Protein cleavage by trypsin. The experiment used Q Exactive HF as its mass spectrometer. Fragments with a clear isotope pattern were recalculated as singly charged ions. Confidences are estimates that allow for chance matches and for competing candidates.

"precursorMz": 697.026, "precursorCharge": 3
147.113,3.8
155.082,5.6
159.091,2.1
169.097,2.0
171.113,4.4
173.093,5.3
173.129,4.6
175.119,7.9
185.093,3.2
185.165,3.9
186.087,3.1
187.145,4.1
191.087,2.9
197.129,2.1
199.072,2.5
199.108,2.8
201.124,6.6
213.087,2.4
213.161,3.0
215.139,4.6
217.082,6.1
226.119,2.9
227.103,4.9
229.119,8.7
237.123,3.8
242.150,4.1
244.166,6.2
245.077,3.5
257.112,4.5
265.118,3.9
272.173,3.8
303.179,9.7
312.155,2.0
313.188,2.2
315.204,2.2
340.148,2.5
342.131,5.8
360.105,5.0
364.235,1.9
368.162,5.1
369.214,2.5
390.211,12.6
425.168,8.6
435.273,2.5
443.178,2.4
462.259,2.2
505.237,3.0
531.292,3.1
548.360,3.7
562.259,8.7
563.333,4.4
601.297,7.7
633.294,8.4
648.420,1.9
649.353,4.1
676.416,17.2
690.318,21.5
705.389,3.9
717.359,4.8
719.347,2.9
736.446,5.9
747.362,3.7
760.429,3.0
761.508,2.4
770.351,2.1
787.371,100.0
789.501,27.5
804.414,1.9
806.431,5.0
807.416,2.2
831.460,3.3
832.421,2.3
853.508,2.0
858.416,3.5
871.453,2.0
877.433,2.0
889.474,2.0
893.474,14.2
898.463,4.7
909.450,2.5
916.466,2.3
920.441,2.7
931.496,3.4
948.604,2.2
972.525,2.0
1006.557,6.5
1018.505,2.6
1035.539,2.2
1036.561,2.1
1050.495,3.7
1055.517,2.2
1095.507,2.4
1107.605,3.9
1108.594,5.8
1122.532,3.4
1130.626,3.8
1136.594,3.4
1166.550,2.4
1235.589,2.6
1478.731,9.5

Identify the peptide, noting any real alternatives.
{"LQALHLLPEDTAPGAGDSAGR": "almost certain"}

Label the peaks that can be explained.
internal PG: 155.082
internal AP: 169.097
internal TA: 173.093
y(1): 175.119
internal GAG: 186.087
internal DT-H2O: 199.072
internal PE-CO: 199.108
internal DT: 217.082
internal APG: 226.119
internal PE: 227.103
b(2): 242.150
internal ED: 245.077
y(3): 303.179
b(3): 313.188
internal PED: 342.131
internal LHL: 364.235
y(4): 390.211
internal ALHL: 435.273
internal PEDT: 443.178
y(5): 505.237
y(6): 562.259
b(5): 563.333
y(7): 633.294
a(6): 648.420
b(6): 676.416
y(8): 690.318
a(7): 761.508
y(9)-NH3: 770.351
y(9): 787.371
b(7): 789.501
y(10): 858.416
b(10): 1130.626

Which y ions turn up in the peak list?
y1, y3, y4, y5, y6, y7, y8, y9 and y10.

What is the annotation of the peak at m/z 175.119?
At m/z 175.119 the ion is y(1), which denotes the last residue (R), charge 1+.